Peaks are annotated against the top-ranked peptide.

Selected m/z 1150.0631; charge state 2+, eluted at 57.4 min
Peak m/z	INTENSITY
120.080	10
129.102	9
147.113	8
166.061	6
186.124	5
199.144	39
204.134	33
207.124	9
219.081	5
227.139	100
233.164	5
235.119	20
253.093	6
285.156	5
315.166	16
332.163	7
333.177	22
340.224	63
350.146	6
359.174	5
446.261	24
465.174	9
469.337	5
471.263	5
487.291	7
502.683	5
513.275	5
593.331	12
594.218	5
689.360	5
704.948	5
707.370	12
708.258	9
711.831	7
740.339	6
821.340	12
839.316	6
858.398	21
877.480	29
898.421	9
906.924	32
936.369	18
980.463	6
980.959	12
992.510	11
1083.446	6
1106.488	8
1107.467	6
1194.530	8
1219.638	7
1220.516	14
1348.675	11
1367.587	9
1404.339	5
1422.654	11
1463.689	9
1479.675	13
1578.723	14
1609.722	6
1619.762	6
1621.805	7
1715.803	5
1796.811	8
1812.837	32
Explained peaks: [(147.113, "y1 +K"), (204.134, "y2 +G"), (333.177, "y3 +E"), (446.261, "y4 +L"), (593.331, "y5 +F"), (707.370, "y6 +N"), (877.480, "y8 +GL"), (992.510, "y9 +D"), (1219.638, "y11 +NL"), (1348.675, "y12 +E"), (1463.689, "y13 +D"), (1578.723, "y14 +D"), (1715.803, "y15 +H"), (858.398, "y15^2"), (1812.837, "y16 +P"), (906.924, "y16^2"), (980.463, "y17^2 +F"), (227.139, "b2 +(+26)-SL"), (340.224, "b3 +L"), (487.291, "b4 +F"), (1194.530, "b10"), (1422.654, "b12 +LD"), (711.831, "b12^2"), (1479.675, "b13 +G"), (740.339, "b13^2"), (129.102, "y1-H2O"), (186.124, "y2-H2O"), (315.166, "y3-H2O"), (689.360, "y6-H2O"), (898.421, "y16-NH3^2"), (199.144, "a2"), (207.124, "PH-CO internal"), (235.119, "PH internal"), (253.093, "HD internal"), (285.156, "GLN internal"), (350.146, "PHD internal"), (465.174, "PHDD internal"), (594.218, "PHDDE internal"), (708.258, "PHDDEN internal"), (120.080, "immonium F"), (980.959, "y17^2 13C")]
Candidate: (+26)-SLLFPHDDENLDGLNFLEGK
How sure: 85%
Also possible: none of these - 15%
Calculated mass: 2298.1168 Da | Share of listed intensity explained: 81% | Bond coverage: 18 of 19 | From protein: Glucose-6-phosphate isomerase (pgi, A0A2D3L5N0) | Organism: Prevotella intermedia | Precursor neutral mass: 2298.112 Da

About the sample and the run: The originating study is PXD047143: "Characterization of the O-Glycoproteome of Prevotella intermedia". Sample: Prevotella intermedia ATCC 25611 = DSM 20706. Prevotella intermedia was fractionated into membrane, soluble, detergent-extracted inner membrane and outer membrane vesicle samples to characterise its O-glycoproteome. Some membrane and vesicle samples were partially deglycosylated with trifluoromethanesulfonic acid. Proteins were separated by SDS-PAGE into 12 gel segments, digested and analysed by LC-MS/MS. Sample details: strain: ATCC 25611. The protease here was trypsin. Spectrometer: Orbitrap Fusion Lumos.